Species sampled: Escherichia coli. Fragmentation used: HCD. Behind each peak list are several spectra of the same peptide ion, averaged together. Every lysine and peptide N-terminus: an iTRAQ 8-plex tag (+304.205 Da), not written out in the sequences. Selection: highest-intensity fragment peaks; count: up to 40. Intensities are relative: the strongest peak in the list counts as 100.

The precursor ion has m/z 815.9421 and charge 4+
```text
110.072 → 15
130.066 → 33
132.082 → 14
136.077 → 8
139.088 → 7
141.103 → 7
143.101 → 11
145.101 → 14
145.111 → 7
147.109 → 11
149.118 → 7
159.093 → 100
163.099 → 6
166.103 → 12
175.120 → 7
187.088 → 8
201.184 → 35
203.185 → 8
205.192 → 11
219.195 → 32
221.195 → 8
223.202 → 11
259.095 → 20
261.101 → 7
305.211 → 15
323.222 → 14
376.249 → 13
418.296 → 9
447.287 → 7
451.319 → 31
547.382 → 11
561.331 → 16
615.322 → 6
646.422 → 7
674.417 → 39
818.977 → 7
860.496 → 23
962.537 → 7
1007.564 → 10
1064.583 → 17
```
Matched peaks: 451.319: y1 +K | 547.382: y4++ +PLK | 818.977: y9++ | 962.537: y12++ +GET | 376.249: b1 +A | 447.287: b2 +A | 561.331: b4 +GG | 674.417: b5 +L | 860.496: b6 +W | 1007.564: b7 +F | 1064.583: b8 +G | 646.422: a5 | 159.093: imm W | 305.211: intact tag
Peptide matches:
- AAGGLWFGWSGETGNEDQPLKK (confident, 99%)
Modified residues: only the fixed ones
Formula: C127[13C]21H226N37[15N]3O42
Intensity explained: 48%